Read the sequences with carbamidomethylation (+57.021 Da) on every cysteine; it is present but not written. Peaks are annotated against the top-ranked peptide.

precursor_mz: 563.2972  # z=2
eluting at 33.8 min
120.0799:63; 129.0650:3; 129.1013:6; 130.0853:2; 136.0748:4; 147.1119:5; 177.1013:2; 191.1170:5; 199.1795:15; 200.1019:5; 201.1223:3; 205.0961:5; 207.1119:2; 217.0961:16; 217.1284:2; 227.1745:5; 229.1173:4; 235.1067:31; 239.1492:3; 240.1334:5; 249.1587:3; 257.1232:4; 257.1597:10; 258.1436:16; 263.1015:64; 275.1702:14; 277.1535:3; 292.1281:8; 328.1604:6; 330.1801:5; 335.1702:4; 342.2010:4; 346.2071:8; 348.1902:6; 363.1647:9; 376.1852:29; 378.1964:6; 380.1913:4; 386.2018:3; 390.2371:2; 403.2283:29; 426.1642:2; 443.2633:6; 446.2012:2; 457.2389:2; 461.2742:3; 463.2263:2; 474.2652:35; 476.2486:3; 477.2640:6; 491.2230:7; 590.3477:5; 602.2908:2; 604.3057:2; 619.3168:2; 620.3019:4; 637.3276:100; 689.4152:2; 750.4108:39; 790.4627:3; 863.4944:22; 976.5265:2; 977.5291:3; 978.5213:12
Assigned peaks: 147.1119 = y1 +K, 275.1702 = y2 +Q, 346.2071 = y3 +A, 403.2283 = y4 +G, 474.2652 = y5 +A, 637.3276 = y6 +Y, 750.4108 = y7 +I, 863.4944 = y8 +L, 978.5213 = y9 +D, 263.1015 = b2 +FD, 376.1852 = b3 +L, 129.1013 = y1-H2O, 130.0853 = y1-NH3, 257.1597 = y2-H2O, 258.1436 = y2-NH3, 386.2018 = y4-NH3, 457.2389 = y5-NH3, 620.3019 = y6-NH3, 235.1067 = a2, 348.1902 = a3, 129.0650 = int(AG), 199.1795 = int(LI-CO), 200.1019 = int(AQ), 201.1223 = int(DL-CO), 227.1745 = int(LI), 229.1173 = int(DL), 249.1587 = int(IY-CO), 257.1232 = int(GAQ), 277.1535 = int(IY), 292.1281 = int(YAG), 328.1604 = int(AGAQ), 342.2010 = int(DLI), 363.1647 = int(YAGA), 390.2371 = int(LIY), 461.2742 = int(LIYA), 120.0799 = imm F, 136.0748 = imm Y
Potential peptides:
- FDLIYAGAQK 99%
Modified residues: none; Calculated monoisotopic mass: 1124.5866 Da; Mass error: -6.0 ppm; Bonds covered: 9 of 9; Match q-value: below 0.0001; From protein: Phosphoserine aminotransferase (serC, A5FH28); Position in protein: 184-193

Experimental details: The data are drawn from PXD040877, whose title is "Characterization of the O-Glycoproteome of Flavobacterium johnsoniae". Sample species: Flavobacterium johnsoniae UW101. Experimental condition: strain: UW101; material: soluble fraction; extract: SDS-PAGE gel bands, trypsin digest. The peptides result from digestion with trypsin. Instrument for these spectra: Orbitrap Fusion Lumos.